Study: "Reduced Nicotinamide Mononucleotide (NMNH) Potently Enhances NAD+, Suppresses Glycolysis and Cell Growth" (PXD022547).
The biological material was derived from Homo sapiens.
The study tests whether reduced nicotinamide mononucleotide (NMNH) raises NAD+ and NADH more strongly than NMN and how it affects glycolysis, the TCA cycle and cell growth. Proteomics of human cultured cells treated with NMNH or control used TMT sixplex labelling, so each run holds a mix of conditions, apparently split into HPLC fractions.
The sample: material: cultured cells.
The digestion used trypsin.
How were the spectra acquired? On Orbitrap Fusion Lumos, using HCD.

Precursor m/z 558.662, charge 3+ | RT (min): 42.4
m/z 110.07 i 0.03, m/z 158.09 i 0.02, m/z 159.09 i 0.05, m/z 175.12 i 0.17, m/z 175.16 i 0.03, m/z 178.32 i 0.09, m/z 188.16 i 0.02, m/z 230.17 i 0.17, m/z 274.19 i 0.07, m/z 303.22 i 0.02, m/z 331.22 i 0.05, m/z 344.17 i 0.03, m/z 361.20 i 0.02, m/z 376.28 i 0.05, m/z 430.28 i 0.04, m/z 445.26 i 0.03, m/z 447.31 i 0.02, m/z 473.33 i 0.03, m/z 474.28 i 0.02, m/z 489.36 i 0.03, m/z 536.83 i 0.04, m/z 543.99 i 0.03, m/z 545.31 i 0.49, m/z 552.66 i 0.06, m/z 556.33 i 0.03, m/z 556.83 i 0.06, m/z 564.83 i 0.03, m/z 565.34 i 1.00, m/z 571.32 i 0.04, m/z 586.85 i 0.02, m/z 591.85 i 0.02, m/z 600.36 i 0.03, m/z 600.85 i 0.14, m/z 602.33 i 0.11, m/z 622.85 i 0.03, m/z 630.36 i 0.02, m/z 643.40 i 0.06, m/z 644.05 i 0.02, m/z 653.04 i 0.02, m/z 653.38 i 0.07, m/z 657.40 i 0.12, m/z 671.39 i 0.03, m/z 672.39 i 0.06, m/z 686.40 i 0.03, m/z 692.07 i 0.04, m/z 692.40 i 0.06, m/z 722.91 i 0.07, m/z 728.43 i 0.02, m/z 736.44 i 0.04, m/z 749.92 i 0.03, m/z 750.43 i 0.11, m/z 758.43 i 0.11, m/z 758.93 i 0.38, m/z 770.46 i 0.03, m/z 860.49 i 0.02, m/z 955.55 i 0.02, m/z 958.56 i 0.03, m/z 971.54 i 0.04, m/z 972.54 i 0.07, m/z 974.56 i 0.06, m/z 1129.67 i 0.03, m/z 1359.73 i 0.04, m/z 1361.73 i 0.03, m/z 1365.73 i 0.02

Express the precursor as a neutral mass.
1672.964 Da; that is (m/z − 1.00728) times 3.

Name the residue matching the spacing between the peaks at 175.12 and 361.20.
The residue mass of tryptophan (W) is 186.08, which matches the gap of 186.08.

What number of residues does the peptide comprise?
11 amino acid residues.

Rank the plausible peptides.
- (tmt)-TVDGPSGK(tmt)LWR | 99%

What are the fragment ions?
{"175.12": "y1", "361.20": "y2", "536.83": "y7²⁺", "1129.67": "y8", "565.34": "y8²⁺", "622.85": "y9²⁺", "672.39": "y10²⁺", "331.22": "b1", "430.28": "b2", "545.31": "b3", "602.33": "b4", "600.85": "b8²⁺", "657.40": "b9²⁺", "158.09": "y1-NH3", "344.17": "y2-NH3", "556.33": "y8-H2O²⁺", "556.83": "y8-NH3²⁺", "591.85": "b8-H2O²⁺", "303.22": "a1", "552.66": "p-H2O³⁺", "159.09": "imm(W)", "230.17": "whole tag"}

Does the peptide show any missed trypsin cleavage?
After K8; 1 in total.

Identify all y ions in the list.
y1, y2, y7, y8, y9 and y10.

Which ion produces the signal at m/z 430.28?
m/z 430.28 is labelled b2, which refers to the first 2 residues (TV), charge 1+.